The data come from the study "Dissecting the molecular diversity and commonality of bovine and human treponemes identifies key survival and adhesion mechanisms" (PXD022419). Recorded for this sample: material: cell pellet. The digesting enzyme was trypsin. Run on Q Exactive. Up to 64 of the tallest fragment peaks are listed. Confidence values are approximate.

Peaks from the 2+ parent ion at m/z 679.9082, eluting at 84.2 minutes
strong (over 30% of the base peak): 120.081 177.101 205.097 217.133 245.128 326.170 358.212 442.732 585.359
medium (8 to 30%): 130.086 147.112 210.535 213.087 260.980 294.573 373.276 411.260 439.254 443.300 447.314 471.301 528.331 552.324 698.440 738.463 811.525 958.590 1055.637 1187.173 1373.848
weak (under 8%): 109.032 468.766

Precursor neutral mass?
(m/z − 1.00728) × 2 = 1357.802 Da.

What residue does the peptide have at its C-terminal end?
That is lysine (K).

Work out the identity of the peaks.
147.112 [y1 +K], 373.276 [y3 +LI], 585.359 [y5 +PD], 698.440 [y6 +L], 811.525 [y7 +I], 958.590 [y8 +F], 1055.637 [y9 +P], 528.331 [y9++], 205.097 [b2 +GF], 130.086 [y1-NH3], 177.101 [a2], 213.087 [internal-PD], 217.133 [internal-PF-CO], 245.128 [internal-PF], 326.170 [internal-LPD], 358.212 [internal-PFI], 439.254 [internal-ILPD], 120.081 [immonium F]

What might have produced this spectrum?
GFVPFILPDLIK [0.99]

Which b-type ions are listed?
b2.

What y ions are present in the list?
y1, y3, y5, y6, y7, y8 and y9.

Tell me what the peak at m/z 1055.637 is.
m/z 1055.637 is due to y9, that is, the last 9 residues (PFILPDLIK), charge 1+.

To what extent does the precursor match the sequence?
The calculated m/z equals 679.9078; accordingly, the error equals +0.7 ppm.